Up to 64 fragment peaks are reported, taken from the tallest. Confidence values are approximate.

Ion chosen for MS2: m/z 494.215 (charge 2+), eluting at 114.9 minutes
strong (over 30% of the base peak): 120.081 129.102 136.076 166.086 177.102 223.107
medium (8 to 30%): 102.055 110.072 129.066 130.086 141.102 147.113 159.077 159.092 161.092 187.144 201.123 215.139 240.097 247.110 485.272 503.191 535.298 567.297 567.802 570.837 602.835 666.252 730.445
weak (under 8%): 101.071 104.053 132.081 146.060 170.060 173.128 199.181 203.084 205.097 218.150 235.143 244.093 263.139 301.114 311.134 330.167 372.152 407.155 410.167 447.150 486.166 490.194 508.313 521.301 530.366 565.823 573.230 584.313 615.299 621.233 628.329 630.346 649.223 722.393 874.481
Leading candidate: MAGNEYVGF
Conf.: very strong
Modifications: none
Molecular formula: C44H62N10O14S
Share of listed intensity explained: 50%
Bond coverage: 5 of 8
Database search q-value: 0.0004
Species: Homo sapiens
Precursor neutral mass: 986.415 Da
Order not shown by the fragments: M1-A2, G3-E5
Peaks accounted for:
101.071  internal-AG-CO
102.055  imm. E
104.053  imm. M
120.081  imm. F
129.066  internal-AG
136.076  imm. Y
166.086  y1
203.084  b2
205.097  y2-H2O
223.107  y2
235.143  internal-YV-CO
244.093  internal-NE
263.139  internal-YV
301.114  internal-GNE
372.152  internal-AGNE
407.155  internal-NEY
486.166  b5-NH3
503.191  b5
649.223  b6-NH3
666.252  b6

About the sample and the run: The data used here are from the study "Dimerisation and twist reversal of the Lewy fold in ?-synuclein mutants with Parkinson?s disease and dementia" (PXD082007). Source species: Homo sapiens. Conditions of this sample: material: brain; extract: sarkosyl-insoluble fraction; method: label-free LC-MS/MS, Q Exactive Plus. Proteolytic enzyme: trypsin. Fragmentation | HCD.